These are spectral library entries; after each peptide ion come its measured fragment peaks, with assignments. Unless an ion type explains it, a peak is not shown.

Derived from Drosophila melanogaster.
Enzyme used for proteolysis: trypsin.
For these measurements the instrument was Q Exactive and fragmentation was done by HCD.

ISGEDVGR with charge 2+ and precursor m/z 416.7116
```
{102.055, 13} = imm. E
{112.087, 11} = imm. R-17
{158.093, 27} = y1-17
{159.076, 20} = int. GE-28
{173.129, 42} = a2
{175.119, 89} = y1
{187.073, 16} = int. GE
{201.123, 14} = b2
{215.116, 13} = y2-17
{232.141, 23} = y2
{302.100, 14} = int. GED
{331.208, 90} = y3
{389.130, 20} = int. SGED
{446.237, 24} = y4
{632.298, 49} = y6
{702.308, 9} = y7-17
{719.332, 100} = y7
```
Est. probability: 0.99

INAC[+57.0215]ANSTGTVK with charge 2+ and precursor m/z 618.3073
```
{129.103, 87} = y1-18
{130.087, 48} = y1-17
{133.043, 52} = imm. C(cam)
{147.113, 84} = y1
{211.109, 37} = b2-17
{228.135, 100} = b2
{246.182, 35} = y2
{258.144, 36} = int. GTV
{299.171, 58} = b3
{404.256, 34} = y4
{505.297, 39} = y5
{592.331, 41} = y6
{706.371, 53} = y7
{777.416, 58} = y8
{937.435, 45} = y9
```
Est. probability: 0.99

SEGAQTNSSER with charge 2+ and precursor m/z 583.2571
```
{101.071, 20} = imm. Q
{112.087, 11} = imm. R-17
{129.065, 10} = int. GA
{158.092, 12} = y1-17
{175.119, 100} = y1
{189.087, 52} = a2
{217.082, 42} = b2
{274.103, 47} = b3
{287.134, 11} = y2-17
{304.160, 15} = y2
{478.224, 17} = y4
{575.239, 9} = y5-17
{592.266, 15} = y5
{693.320, 46} = y6
{804.348, 10} = y7-17
{821.371, 19} = y7
{949.431, 29} = y9
```
Est. probability: 0.99

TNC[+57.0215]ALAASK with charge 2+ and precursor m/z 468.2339
```
{129.102, 100} = y1-18
{130.086, 35} = y1-17
{133.043, 19} = imm. C(cam)
{147.113, 47} = y1
{199.071, 11} = b2-17
{216.098, 28} = b2
{216.134, 18} = y2-18
{234.144, 48} = y2
{256.165, 13} = int. ALA
{305.182, 37} = y3
{345.158, 29} = int. C[+57.0215]AL
{376.219, 36} = y4
{489.304, 23} = y5
{560.342, 21} = y6
{720.370, 10} = y7
```
Est. probability: 0.99